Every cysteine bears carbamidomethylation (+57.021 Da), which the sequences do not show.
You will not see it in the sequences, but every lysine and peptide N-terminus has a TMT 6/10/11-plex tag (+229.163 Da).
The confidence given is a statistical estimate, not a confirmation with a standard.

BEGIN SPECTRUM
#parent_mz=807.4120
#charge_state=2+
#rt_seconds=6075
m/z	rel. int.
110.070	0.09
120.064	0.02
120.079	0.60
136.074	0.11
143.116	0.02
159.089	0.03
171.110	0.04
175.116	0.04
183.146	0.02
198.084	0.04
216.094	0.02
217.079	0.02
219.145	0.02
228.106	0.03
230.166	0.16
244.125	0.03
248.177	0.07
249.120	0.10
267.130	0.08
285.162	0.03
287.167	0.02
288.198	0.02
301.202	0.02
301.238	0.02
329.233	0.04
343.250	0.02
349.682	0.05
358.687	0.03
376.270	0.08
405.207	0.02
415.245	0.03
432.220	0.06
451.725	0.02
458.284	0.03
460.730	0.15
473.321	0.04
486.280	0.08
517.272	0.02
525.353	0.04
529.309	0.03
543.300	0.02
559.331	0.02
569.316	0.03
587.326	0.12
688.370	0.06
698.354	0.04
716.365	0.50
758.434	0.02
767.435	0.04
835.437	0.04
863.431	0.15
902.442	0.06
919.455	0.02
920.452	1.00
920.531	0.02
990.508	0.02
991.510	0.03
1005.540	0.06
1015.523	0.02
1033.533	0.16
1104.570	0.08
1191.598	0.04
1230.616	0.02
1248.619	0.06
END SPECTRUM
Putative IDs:
  ANATEFGLASGVFT	secure, 99%
Modified residues: only the fixed ones | Elemental formula: C70[13C]4H113N16[15N]O23 | Backbone bonds with an ion: 13 of 13 | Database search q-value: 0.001 | Protein match: Cytosolic 10-formyltetrahydrofolate dehydrogenase (Aldh1l1, Q8R0Y6) | Location: 827-840 | Organism: Mus musculus | Termini: one end was not made by the enzyme | Residues the ladder does not order: none
Ion assignments:
- y1, 120.064
- F immonium, 120.079
- GL-CO internal, 143.116
- GL internal, 171.110
- ASG-H2O internal, 198.084
- ASG internal, 216.094
- intact tag, 230.166
- SGV internal, 244.125
- y2-H2O, 249.120
- y2, 267.130
- b1, 301.202
- y4-H2O, 405.207
- b2, 415.245
- a3, 458.284
- b3, 486.280
- a4, 559.331
- b4-H2O, 569.316
- b4, 587.326
- a5, 688.370
- b5-H2O, 698.354
- b5, 716.365
- a6, 835.437
- b6, 863.431
- b7-H2O, 902.442
- b7, 920.452
- a8, 1005.540
- b8-H2O, 1015.523
- b8, 1033.533
- b9, 1104.570
- b10, 1191.598
- b11-H2O, 1230.616
- b11, 1248.619

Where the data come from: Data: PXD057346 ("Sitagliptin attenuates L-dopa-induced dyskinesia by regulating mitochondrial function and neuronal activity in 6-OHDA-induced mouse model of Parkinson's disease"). The sample material stems from Mus musculus. Sample details: run type: fraction series; material: striatum; mixed conditions: vehicle + L-dopa and sitagliptin + L-dopa; fraction: fraction 07. Proteins were proteolysed with trypsin. Run on Orbitrap Exploris 240, fragmented with HCD.